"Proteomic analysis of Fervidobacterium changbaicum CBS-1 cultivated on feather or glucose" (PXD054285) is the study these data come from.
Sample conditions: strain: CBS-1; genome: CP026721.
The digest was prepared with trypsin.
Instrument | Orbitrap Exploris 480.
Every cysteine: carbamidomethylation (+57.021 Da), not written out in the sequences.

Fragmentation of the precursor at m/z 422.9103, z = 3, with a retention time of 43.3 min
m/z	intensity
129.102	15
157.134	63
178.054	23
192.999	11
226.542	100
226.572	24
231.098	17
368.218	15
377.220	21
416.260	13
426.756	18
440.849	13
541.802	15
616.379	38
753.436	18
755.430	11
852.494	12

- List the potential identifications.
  {"ALTEVHSILQR": "almost certain"}

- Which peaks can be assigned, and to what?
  {"157.134": "a2", "231.098": "int TE", "368.218": "y6-H2O++", "377.220": "y6++", "416.260": "y3", "426.756": "y7++", "541.802": "y9++", "616.379": "y5", "753.436": "y6", "852.494": "y7"}

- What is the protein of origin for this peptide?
  Flagellin (CBS1_06785, A0ABX5QSU7), residues 79 to 89.

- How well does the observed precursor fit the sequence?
  We calculate m/z 422.9103, so the error is -0.1 ppm.

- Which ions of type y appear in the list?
  y3, y5, y6, y7 and y9.

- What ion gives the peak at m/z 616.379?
  The signal at m/z 616.379 is annotated y5: the last 5 residues (SILQR), charge 1+.